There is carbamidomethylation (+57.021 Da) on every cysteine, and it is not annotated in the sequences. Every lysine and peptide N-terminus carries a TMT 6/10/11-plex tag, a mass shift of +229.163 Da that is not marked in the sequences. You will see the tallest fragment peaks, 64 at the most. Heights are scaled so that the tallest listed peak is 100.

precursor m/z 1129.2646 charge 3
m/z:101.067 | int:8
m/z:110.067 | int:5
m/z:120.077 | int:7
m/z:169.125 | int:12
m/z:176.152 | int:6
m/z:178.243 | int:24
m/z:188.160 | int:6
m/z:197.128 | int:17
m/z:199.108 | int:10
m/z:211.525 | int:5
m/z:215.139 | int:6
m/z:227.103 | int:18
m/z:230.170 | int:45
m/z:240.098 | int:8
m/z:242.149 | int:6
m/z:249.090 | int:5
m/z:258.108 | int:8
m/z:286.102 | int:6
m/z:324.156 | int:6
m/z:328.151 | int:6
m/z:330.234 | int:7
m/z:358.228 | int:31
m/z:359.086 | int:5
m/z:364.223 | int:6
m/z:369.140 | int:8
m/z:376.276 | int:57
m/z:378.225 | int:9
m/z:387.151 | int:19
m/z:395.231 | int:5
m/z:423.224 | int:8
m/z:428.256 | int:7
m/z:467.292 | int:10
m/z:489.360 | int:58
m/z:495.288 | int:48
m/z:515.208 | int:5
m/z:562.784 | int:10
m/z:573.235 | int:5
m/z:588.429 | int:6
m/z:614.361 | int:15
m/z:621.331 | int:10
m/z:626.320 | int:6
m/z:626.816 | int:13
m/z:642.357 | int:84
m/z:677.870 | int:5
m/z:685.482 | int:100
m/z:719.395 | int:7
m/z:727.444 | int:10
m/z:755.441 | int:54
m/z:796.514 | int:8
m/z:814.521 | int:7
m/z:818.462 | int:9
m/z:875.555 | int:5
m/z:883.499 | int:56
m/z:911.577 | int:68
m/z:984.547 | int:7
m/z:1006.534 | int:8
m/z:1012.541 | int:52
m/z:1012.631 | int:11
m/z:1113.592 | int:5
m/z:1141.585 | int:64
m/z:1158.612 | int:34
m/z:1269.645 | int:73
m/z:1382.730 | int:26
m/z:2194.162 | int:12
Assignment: QHFIQEEQILEIDCTM[Oxidation]LTPEPVLK
Probability correct: 0.99
Not ruled out: none close
PTMs: oxidation on M16 | Theoretical neutral mass: 3384.7715 Da | Error: +0.1 ppm | Bonds covered: 16 of 23 | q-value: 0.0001 | Organism: Homo sapiens
Ion assignments:
685.482 y4
642.357 b3
1269.645 b8
911.577 y6
1141.585 b7
489.360 y2
376.276 y1
883.499 b5
755.441 b4
1012.541 b6
495.288 b2
230.170 tag ion
358.228 b1
1382.730 b9
387.151 internal-QEE
227.103 internal-PE
197.128 internal-PV
614.361 a3
626.816 b8-NH3^2
1012.631 y7
199.108 internal-TP
727.444 a4
467.292 a2
562.784 b7-NH3^2
378.225 b4^2
240.098 internal-QE-H2O
796.514 y5-H2O
423.224 internal-PEPV
369.140 internal-QEE-H2O
258.108 internal-QE
814.521 y5
330.234 a1
984.547 a6
588.429 y3
328.151 internal-TPE
215.139 internal-LT
626.320 b8-H2O^2
242.149 internal-IQ
324.156 internal-PEP
515.208 internal-QEEQ
1113.592 a7
249.090 internal-TM[Oxidation]

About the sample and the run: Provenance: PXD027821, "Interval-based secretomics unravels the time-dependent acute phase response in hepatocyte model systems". The sample under study is from Homo sapiens. Sample conditions: material: secretome (cell culture supernatant). Digestion protease: trypsin. Note that the instrument was Q Exactive.